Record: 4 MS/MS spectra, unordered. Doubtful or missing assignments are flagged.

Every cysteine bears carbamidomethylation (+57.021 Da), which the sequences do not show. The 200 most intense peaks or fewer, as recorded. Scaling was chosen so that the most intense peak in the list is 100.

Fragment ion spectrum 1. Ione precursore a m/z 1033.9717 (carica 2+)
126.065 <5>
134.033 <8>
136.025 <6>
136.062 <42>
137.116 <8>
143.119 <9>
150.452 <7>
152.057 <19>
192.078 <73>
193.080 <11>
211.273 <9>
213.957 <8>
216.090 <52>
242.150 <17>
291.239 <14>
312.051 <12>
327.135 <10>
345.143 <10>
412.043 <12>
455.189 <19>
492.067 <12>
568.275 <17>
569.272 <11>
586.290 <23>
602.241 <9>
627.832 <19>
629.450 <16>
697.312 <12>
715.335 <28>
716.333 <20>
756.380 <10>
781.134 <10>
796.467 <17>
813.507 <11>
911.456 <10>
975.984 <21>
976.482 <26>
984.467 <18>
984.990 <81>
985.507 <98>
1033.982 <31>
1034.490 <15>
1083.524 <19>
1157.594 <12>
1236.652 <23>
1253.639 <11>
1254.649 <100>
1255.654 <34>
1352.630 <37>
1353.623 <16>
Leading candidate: unidentified

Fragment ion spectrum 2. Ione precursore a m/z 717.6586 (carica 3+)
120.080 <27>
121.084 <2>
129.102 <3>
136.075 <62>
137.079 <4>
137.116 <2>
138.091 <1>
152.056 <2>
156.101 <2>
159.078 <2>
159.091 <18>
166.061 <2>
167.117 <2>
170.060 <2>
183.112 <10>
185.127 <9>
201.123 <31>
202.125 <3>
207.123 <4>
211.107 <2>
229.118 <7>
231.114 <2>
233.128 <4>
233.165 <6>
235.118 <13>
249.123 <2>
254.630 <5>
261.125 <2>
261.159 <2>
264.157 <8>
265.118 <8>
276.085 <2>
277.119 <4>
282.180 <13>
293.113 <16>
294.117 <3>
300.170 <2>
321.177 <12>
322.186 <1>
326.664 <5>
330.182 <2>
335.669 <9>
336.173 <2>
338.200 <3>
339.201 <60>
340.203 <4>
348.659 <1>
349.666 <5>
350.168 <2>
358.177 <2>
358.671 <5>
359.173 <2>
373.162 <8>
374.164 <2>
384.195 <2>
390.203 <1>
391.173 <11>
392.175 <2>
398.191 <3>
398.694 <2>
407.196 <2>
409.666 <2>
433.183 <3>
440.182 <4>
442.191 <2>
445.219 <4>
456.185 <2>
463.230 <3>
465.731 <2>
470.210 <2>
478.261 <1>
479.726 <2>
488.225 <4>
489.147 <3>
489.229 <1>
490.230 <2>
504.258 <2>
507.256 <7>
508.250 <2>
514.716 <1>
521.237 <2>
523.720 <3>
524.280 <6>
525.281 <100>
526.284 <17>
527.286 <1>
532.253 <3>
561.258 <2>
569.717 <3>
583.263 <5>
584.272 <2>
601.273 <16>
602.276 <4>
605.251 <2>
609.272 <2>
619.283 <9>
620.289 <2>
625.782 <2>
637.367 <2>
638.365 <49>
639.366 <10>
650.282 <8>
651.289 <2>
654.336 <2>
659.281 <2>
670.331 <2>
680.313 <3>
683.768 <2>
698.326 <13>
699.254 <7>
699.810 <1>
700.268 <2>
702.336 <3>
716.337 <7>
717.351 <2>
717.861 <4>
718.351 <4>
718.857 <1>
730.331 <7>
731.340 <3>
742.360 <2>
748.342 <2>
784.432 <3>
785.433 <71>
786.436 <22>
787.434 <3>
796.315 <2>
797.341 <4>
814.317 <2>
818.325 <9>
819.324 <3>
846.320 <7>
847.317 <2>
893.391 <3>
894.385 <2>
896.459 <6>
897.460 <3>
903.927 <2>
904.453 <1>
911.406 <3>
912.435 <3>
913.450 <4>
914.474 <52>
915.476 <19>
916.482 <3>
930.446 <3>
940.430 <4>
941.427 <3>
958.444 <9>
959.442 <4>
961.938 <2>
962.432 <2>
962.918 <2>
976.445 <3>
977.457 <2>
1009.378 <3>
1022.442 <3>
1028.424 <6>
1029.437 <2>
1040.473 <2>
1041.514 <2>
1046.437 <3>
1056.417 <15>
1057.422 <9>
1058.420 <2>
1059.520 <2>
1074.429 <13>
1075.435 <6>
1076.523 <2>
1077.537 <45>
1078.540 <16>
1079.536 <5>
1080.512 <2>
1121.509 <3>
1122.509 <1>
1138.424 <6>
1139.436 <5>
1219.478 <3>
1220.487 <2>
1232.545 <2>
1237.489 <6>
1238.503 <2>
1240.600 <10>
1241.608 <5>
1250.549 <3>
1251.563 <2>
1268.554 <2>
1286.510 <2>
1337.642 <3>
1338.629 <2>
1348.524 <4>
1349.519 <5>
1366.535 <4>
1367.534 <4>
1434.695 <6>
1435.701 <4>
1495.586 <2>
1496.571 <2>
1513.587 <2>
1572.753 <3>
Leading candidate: EVPHSS(+79.97)PPYYEFLWGPR(+10.01)
Estimated confidence: possible
Alternative assignments: EVPHS(+79.97)SPPYYEFLWGPR(+10.01) (possible)
Interpreted peaks (best match): y1 = 185.13 | y2 = 282.18 | y3 = 339.20 | y4 = 525.28 | y5 = 638.37 | y6 = 785.43 | y7 = 914.47 | y8 = 1077.54 | y9 = 1240.60 | y10 = 1337.64 | y11 = 1434.70 | y14³⁺ = 609.27 | b2 = 229.12 | b4 = 463.23 | b7 = 814.32 | b8²⁺ = 456.19 | b9 = 1074.43 | b10 = 1237.49 | b11 = 1366.54 | b11²⁺ = 683.77 | y1-H2O = 167.12 | y4-NH3 = 508.25 | y4-NH3²⁺ = 254.63 | y7-H2O = 896.46 | y8-H2O = 1059.52 | b2-H2O = 211.11 | b4-H2O = 445.22 | b5-H2O = 532.25 | b6-H3PO4 = 619.28 | b6-H2O = 699.25 | b7-H3PO4²⁺ = 358.67 | b8-H3PO4²⁺ = 407.20 | b9-H3PO4 = 976.45 | b9-H2O = 1056.42 | b10-H2O = 1219.48 | b11-H3PO4 = 1268.55 | b11-H2O = 1348.52 | b12-H2O = 1495.59 | a2 = 201.12 | a9 = 1046.44 | internal-PH-CO = 207.12 | internal-PY-CO = 233.13 | internal-FL-CO = 233.17 | internal-PH = 235.12 | internal-EF-CO = 249.12 | internal-PY = 261.13 | internal-FL = 261.16 | internal-YE-CO = 265.12 | internal-EF = 277.12 | internal-YE = 293.11 | internal-LW = 300.17 | internal-PPY = 358.18 | internal-EFL = 390.20 | internal-YEF = 440.18 | internal-PHSS(+79.97) = 489.15 | internal-FLWG = 504.26 | internal-PPYY = 521.24 | internal-PPYYE = 650.28 | internal-PPYYEF = 797.34 | immonium F = 120.08 | immonium Y = 136.08 | immonium W = 159.09 | immonium F 13C = 121.08 | immonium Y 13C = 137.08 | a2 13C = 202.13 | internal-YE 13C = 294.12 | y3 13C = 340.20 | b7-H3PO4²⁺ 13C = 359.17 | y4 13C = 526.28 | y4 13C2 = 527.29 | b6-H3PO4 13C = 620.29 | y5 13C = 639.37 | internal-PPYYE 13C = 651.29 | b6-H2O 13C = 700.27 | y6 13C = 786.44 | y6 13C2 = 787.43 | y7-H2O 13C = 897.46 | y7 13C = 915.48 | y7 13C2 = 916.48 | b9-H3PO4 13C = 977.46 | b9-H2O 13C = 1057.42 | b9-H2O 13C2 = 1058.42 | b9 13C = 1075.44 | y8 13C = 1078.54 | y8 13C2 = 1079.54 | b10-H2O 13C = 1220.49 | b10 13C = 1238.50 | y9 13C = 1241.61 | y10 13C = 1338.63 | b11-H2O 13C = 1349.52 | b11 13C = 1367.53 | y11 13C = 1435.70 | b12-H2O 13C = 1496.57

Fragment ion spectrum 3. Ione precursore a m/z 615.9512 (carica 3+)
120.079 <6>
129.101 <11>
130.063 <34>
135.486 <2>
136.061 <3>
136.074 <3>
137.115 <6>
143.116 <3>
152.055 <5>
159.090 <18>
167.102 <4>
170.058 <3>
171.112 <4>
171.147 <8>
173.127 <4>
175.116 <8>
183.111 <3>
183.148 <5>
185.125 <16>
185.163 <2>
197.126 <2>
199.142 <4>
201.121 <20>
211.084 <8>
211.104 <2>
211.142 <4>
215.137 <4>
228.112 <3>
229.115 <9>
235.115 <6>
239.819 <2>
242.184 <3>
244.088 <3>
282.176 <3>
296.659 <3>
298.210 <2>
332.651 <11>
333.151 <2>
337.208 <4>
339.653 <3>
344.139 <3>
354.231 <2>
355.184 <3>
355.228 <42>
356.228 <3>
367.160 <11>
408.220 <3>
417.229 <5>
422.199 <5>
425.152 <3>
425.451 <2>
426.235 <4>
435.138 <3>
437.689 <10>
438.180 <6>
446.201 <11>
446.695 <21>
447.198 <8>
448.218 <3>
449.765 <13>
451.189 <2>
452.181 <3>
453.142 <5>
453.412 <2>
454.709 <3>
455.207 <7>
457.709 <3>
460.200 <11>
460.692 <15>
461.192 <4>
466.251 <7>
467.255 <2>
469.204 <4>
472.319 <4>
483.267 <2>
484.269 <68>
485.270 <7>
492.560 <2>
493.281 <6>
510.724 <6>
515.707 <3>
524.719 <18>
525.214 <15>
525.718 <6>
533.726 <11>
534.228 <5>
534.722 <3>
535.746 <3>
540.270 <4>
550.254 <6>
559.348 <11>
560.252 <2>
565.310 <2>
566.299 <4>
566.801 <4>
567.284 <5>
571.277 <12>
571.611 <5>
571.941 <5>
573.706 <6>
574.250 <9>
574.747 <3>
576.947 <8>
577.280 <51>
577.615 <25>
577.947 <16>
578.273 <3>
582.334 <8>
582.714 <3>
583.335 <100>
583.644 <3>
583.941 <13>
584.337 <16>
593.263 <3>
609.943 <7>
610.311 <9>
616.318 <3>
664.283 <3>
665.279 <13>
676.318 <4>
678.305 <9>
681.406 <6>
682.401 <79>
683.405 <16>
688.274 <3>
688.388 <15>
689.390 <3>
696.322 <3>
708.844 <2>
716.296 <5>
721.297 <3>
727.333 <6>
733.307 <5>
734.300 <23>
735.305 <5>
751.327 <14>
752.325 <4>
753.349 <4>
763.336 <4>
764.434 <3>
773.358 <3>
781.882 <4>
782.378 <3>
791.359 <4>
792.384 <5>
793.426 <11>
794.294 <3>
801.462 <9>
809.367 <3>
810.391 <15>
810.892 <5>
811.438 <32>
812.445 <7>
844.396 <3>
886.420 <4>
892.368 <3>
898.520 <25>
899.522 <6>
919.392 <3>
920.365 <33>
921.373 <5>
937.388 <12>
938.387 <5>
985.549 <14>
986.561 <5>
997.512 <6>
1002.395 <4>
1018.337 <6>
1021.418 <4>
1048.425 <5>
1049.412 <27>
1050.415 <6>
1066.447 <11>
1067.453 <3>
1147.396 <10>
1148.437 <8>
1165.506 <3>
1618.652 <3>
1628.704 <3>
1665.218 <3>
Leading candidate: QGSR(+10.01)QDS(+79.97)WEVVEGLR(+10.01)
Estimated confidence: confident
Alternative assignments: n/a
Interpreted peaks: y1 = 185.13 | y2 = 298.21 | y3 = 355.23 | y4 = 484.27 | y5 = 583.34 | y6 = 682.40 | y7 = 811.44 | y8 = 997.51 | b5 = 567.28 | b7²⁺ = 425.15 | b9²⁺ = 582.71 | y4-H2O = 466.25 | y7-H2O = 793.43 | y9-NH3²⁺ = 574.25 | y13-H3PO4²⁺ = 781.88 | y14-H3PO4²⁺ = 810.39 | b4-NH3 = 422.20 | b5-NH3 = 550.25 | b6-NH3 = 665.28 | b6-H2O²⁺ = 332.65 | b7-H3PO4 = 751.33 | b8-H3PO4²⁺ = 469.20 | b9-H3PO4 = 1066.45 | b9-NH3 = 1147.40 | b9-H3PO4²⁺ = 533.73 | b9-H2O²⁺ = 573.71 | b10-H3PO4 = 1165.51 | parent-H2O³⁺ = 609.94 | internal-GL-CO = 143.12 | internal-GL = 171.11 | internal-VV-CO = 171.15 | internal-VV = 199.14 | internal-EV-CO = 201.12 | internal-EV-H2O = 211.10 | internal-EV = 229.12 | internal-QD = 244.09 | immonium W = 159.09 | b6-H2O²⁺ 13C = 333.15 | y3 13C = 356.23 | y4-H2O 13C = 467.26 | y4 13C = 485.27 | b9-H3PO4²⁺ 13C = 534.23 | b9-H3PO4²⁺ 13C2 = 534.72 | y9-NH3²⁺ 13C = 574.75 | y5 13C = 584.34 | y6 13C = 683.41 | b7-H3PO4 13C = 752.33 | y13-H3PO4²⁺ 13C = 782.38 | y14-H3PO4²⁺ 13C = 810.89 | y7 13C = 812.45 | b9-H3PO4 13C = 1067.45

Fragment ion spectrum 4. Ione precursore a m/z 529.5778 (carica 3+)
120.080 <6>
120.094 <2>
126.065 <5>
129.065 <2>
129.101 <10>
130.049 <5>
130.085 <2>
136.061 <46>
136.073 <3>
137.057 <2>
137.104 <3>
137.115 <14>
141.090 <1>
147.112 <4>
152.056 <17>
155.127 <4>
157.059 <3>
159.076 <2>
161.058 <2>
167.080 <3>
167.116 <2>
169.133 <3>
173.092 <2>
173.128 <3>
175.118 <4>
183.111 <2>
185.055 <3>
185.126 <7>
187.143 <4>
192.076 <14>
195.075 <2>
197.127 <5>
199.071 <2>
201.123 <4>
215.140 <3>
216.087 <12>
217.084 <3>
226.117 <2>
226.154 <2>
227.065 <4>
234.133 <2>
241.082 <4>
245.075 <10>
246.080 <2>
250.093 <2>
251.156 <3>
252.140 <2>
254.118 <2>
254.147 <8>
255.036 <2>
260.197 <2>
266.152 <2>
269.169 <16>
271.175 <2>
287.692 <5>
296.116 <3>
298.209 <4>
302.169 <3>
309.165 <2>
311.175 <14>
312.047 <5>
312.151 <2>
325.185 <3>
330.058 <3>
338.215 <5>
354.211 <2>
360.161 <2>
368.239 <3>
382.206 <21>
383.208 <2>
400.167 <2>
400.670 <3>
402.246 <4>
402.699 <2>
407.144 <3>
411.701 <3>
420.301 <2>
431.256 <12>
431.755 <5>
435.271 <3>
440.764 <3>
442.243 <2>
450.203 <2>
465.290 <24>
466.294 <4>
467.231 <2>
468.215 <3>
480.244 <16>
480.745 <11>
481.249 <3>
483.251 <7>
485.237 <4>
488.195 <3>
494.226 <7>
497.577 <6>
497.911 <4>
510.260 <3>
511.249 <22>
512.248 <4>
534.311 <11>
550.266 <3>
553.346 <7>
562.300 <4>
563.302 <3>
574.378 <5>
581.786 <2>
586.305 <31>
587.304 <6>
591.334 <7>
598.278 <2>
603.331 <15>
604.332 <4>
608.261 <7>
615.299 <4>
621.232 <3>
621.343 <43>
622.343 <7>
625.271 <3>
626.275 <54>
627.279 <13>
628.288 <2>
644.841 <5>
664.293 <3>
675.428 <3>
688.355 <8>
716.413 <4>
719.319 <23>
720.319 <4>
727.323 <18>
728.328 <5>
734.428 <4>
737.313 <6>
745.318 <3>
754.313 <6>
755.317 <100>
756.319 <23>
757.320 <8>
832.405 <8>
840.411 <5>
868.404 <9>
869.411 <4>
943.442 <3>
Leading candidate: R(+10.01)SQEDEISS(+79.97)PVNK(+8.01)
Estimated confidence: probable
Alternative assignments: n/a
Interpreted peaks: y1 = 155.13 | y2 = 269.17 | y3 = 368.24 | y4 = 465.29 | y6 = 719.32 | y6²⁺ = 360.16 | y7 = 832.41 | b2 = 254.15 | b3 = 382.21 | b4 = 511.25 | b5 = 626.28 | b6 = 755.32 | b7 = 868.40 | y1-H2O = 137.12 | y2-H2O = 251.16 | y2-NH3 = 252.14 | y5-H3PO4 = 534.31 | y6-H3PO4 = 621.34 | y6-H3PO4²⁺ = 311.18 | y7-H3PO4 = 734.43 | y8-H2O = 943.44 | b4-NH3 = 494.23 | b5-H2O = 608.26 | b6-H2O = 737.31 | a2 = 226.15 | a3 = 354.21 | a4 = 483.25 | a5 = 598.28 | a6 = 727.32 | a7 = 840.41 | internal-PV-CO = 169.13 | internal-IS-CO = 173.13 | internal-IS-H2O = 183.11 | internal-PV = 197.13 | internal-IS = 201.12 | internal-ED-CO = 217.08 | internal-ED-H2O = 227.07 | internal-ED = 245.08 | internal-SS(+79.97) = 255.04 | internal-ED 13C = 246.08 | b3 13C = 383.21 | y4 13C = 466.29 | b4 13C = 512.25 | y6-H3PO4 13C = 622.34 | b5 13C = 627.28 | b5 13C2 = 628.29 | y6 13C = 720.32 | a6 13C = 728.33 | b6 13C = 756.32 | b6 13C2 = 757.32 | b7 13C = 869.41

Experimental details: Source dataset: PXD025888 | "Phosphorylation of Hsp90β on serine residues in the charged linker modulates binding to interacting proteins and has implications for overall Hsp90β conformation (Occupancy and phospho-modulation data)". The material is from Homo sapiens. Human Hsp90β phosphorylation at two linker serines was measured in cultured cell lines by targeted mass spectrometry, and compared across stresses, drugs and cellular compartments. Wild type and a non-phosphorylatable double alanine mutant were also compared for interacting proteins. Instrument: Orbitrap Fusion.